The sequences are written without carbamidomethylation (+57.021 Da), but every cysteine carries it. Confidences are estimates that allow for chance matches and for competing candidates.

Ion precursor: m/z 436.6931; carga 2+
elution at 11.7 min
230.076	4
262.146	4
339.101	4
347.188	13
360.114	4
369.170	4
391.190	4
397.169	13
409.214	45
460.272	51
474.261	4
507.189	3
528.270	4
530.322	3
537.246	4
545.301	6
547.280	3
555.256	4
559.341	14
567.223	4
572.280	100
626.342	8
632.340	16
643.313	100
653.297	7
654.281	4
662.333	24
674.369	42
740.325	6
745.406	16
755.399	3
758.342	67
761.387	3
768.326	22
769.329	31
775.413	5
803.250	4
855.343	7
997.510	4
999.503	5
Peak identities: 262.146 is y2, 409.214 is y3, 572.280 is y4, 643.313 is y5, 758.342 is y6, 230.076 is b2, 555.256 is y4-NH3, 740.325 is y6-H2O
Leading candidate: NDAYFSR
Probability: 99%
Elemental formula: C38H53N11O13
Theoretical neutral mass: 871.3824 Da
Matched intensity: 49%
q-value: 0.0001
From protein: Large ribosomal subunit protein uL18 C-terminal eukaryotes domain-containing protein (PDIGIT_LOCUS5438, A0A9W4UAL3)
Protein positions: 9-15
Neutral mass: 871.372 Da
Order not fixed by the main ion series: S6-R7

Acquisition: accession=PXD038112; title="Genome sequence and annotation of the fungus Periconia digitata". The sample was obtained from Periconia digitata. Sample conditions: strain: Y3 (CNCM I-4278); material: mycelium. Proteins were subjected to digestion with trypsin. MS/MS acquired on timsTOF Pro.